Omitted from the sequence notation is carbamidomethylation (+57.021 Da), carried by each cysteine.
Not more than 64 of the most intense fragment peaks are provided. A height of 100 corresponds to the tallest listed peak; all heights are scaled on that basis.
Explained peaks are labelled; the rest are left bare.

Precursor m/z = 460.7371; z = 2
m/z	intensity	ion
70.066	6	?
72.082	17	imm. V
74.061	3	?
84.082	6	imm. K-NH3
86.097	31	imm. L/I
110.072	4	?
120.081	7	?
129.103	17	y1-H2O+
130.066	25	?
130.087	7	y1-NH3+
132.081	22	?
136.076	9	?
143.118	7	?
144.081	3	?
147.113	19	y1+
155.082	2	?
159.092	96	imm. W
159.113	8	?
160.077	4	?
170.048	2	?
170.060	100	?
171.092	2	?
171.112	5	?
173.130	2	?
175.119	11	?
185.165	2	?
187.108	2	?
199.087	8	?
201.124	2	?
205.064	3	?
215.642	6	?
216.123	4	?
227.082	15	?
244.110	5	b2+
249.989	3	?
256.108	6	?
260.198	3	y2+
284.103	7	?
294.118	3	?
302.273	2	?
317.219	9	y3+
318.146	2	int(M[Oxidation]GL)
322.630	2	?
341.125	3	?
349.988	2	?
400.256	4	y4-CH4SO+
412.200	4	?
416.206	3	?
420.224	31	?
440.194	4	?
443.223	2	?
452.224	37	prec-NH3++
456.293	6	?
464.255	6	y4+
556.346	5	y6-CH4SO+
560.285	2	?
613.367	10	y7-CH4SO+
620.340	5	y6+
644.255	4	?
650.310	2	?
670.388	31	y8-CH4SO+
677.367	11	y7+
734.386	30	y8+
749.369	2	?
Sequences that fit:
* WGGGVM[Oxidation]GLK	secure, 99%
Formula: C41H65N11O11S | Calculated mass: 919.4586 Da | Precursor mass error: +1.2 ppm | Matched intensity: 50% | Cleavages seen: 7 of 8 | Organism: Ectocarpus siliculosus | Neutral mass: 919.460 Da | Order not fixed by the main ion series: G4-V5

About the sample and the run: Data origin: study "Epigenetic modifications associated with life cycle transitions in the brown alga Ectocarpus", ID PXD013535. Organism(s): Ectocarpus siliculosus. The sample: strain: Ec32; material: histones from isolated nuclei; extract: acid-extracted histones, SDS-PAGE gel band, protease digest. The enzyme used for digestion was trypsin. The instrument was Q Exactive HF-X, and the fragmentation method was HCD.